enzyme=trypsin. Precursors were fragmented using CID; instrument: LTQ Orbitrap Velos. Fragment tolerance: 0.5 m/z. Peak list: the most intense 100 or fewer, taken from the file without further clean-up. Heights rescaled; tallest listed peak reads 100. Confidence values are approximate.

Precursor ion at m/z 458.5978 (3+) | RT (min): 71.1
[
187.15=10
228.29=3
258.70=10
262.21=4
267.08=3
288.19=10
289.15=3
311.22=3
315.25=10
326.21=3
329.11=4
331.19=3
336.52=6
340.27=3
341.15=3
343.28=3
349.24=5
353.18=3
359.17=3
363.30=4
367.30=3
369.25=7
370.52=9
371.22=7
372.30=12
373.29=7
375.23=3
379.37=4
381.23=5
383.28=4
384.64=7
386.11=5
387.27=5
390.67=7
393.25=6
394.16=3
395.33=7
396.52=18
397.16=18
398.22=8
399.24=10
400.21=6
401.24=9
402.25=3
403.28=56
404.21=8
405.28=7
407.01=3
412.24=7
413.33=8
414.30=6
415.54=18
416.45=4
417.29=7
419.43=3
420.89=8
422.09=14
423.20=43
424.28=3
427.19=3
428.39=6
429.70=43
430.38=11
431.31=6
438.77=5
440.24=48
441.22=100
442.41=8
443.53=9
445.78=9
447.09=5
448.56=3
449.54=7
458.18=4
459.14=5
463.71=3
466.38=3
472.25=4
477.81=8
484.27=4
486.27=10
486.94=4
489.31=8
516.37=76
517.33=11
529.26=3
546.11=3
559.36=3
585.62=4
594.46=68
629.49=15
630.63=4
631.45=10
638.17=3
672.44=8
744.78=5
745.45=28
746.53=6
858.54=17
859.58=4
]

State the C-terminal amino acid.
Arginine, i.e. R.

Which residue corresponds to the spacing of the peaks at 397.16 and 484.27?
Measured gap 87.11 versus residue mass 87.03: a match to serine (S).

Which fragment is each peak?
y2 +IR	288.19
y3 +D	403.28
y4 +I	516.37
y4²⁺	258.70
y5 +L	629.49
y5²⁺	315.25
y6²⁺ +N	372.30
y7²⁺ +F	445.78
y8²⁺ +S	489.31
y10²⁺ +PL	594.46
b2 +VS	187.15
b4 +PL	397.16
b5 +S	484.27
b6 +F	631.45
b7 +N	745.45
b8 +L	858.54
b8²⁺	429.70
b9²⁺ +I	486.27
b8-H2O²⁺	420.89
y3 M+1	404.21
y4 M+1	517.33
y5 M+1	630.63
b7 M+1	746.53
b8 M+1	859.58

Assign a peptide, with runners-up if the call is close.
VSPLSFNLIDIR (very strong)